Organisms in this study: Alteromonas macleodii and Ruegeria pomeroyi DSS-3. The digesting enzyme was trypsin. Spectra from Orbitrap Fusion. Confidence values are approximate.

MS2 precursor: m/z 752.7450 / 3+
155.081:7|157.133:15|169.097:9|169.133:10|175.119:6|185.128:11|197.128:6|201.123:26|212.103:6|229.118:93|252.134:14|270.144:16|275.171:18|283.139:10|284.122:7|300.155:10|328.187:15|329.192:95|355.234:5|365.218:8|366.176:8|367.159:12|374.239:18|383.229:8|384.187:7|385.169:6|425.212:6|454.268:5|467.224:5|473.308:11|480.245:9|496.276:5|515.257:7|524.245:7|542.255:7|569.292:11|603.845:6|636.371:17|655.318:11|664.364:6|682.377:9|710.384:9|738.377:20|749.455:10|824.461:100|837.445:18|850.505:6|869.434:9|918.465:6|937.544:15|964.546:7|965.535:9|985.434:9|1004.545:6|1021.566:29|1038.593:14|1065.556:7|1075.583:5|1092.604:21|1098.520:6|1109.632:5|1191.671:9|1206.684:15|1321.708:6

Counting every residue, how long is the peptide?
Residues: 24.

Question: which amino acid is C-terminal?
Lysine (K).

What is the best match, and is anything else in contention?
VEVPGGATTGPVVAGNTLYVVGAK [high]

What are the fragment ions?
201.123: a2 | 212.103: int. PGG | 229.118: b2 | 275.171: y3 | 283.139: int. PGGA | 328.187: b3 | 374.239: y4 | 384.187: int. PGGAT | 473.308: y5 | 636.371: y6 | 749.455: y7 | 850.505: y8 | 869.434: b10 | 964.546: y9 | 1004.545: y10-NH3 | 1021.566: y10 | 1065.556: b12 | 1075.583: y11-NH3 | 1092.604: y11 | 1191.671: y12
Probable co-eluting peptide: AIDPATLPLVADPGR [z=2] - 175.119: y1 | 185.128: b2 | 300.155: b3 | 329.192: y3 | 515.257: y5 | 569.292: b6 | 682.377: b7 | 824.461: y8 | 937.544: y9 | 1038.593: y10 | 1109.632: y11 | 1206.684: y12 | 1321.708: y13